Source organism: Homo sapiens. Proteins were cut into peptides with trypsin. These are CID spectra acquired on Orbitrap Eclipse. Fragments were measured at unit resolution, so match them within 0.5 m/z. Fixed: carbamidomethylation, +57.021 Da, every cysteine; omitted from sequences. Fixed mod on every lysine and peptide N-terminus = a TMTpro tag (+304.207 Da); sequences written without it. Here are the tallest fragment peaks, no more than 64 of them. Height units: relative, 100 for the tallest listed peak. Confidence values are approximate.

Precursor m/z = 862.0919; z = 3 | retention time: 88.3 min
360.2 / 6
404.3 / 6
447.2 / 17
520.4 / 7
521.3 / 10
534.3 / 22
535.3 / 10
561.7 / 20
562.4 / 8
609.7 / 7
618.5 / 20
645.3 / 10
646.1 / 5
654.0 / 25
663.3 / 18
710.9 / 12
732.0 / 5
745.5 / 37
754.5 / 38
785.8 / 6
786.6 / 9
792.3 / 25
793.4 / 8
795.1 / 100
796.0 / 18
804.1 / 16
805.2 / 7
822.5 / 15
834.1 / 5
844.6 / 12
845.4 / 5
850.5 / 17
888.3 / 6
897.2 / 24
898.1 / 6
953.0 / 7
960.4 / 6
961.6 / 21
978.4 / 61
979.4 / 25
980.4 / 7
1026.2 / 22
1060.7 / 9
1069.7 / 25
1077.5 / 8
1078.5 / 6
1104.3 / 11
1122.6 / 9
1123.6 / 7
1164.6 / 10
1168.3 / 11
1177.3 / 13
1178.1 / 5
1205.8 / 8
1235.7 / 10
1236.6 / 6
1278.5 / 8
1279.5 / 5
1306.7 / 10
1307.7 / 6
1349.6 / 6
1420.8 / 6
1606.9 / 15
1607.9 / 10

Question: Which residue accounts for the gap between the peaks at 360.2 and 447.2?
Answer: The distance between the peaks is 87.0, which fits the residue mass of serine (S), 87.0.

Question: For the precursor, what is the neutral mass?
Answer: Evaluating 3 × (m/z − 1.00728) gives 2583.254 Da.

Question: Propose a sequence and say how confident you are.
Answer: VMSSIGNELANSVWEESSQGR (near certain, 99%)

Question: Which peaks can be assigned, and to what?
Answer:
b13-H2O++: 795.1
y8: 978.4
b12++: 754.5
b12-H2O++: 745.5
b10++: 654.0
y7: 792.3
b17++: 1069.7
y8 M+1: 979.4
b14++: 897.2
y5: 534.3
b16++: 1026.2
b15++: 961.6
b9++: 618.5
y6: 663.3
y4: 447.2
b13++: 804.1
b13: 1606.9
b5: 822.5
b19++: 1177.3
b11++: 710.9
y15-H2O++: 844.6
b18-H2O++: 1104.3
b19-H2O++: 1168.3
b13 M+1: 1607.9
b9: 1235.7
y6-H2O: 645.3
b10: 1306.7
y10: 1164.6
b8: 1122.6
b17-H2O++: 1060.7
y9: 1077.5
b20++: 1205.8
y7 M+1: 793.4
y11: 1278.5
b8 M+1: 1123.6
y9 M+1: 1078.5
b11: 1420.8
b9 M+1: 1236.6
b10 M+1: 1307.7
y3: 360.2
b1: 404.3
y12: 1349.6
y8-H2O: 960.4
y11 M+1: 1279.5
y6-H2O M+1: 646.1
y13++: 732.0

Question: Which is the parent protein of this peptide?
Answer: Arf-GAP with GTPase, ANK repeat and PH domain-containing protein 1 (AGAP1, Q9UPQ3), residues 676 to 696.

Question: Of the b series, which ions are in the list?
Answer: b1, b5, b8, b9, b10, b11, b12, b13, b14, b15, b16, b17, b19 and b20.

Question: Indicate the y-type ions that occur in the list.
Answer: y3, y4, y5, y6, y7, y8, y9, y10, y11, y12 and y13.